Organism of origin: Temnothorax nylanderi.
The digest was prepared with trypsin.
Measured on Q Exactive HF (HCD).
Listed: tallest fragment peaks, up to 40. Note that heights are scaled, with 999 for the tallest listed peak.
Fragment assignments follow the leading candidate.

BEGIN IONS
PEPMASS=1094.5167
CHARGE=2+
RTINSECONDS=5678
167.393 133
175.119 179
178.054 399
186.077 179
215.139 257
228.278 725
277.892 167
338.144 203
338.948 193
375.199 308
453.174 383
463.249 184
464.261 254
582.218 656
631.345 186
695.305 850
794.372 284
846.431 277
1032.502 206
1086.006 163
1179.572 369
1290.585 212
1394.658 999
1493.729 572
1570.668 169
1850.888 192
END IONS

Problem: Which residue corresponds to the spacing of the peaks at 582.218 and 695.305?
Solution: The gap comes to 113.087. The residue that fits is leucine or isoleucine (L/I), residue mass 113.084.

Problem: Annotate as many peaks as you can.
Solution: y1 +R (175.12) | y3 +AE (375.20) | y8 (846.43) | y10 +AD (1032.50) | y11 +F (1179.57) | y13 +SQ (1394.66) | y14 +V (1493.73) | y17 +DEL (1850.89) | b3 +[+42.0106]-ASH (338.14) | b4 +D (453.17) | b5 +E (582.22) | b6 +L (695.31) | b7 +V (794.37) | y12-NH3 (1290.59) | parent-NH3(2+) (1086.01)

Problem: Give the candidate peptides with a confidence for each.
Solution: [+42.0106]-ASHDELVSQFADVTGVDAER (high)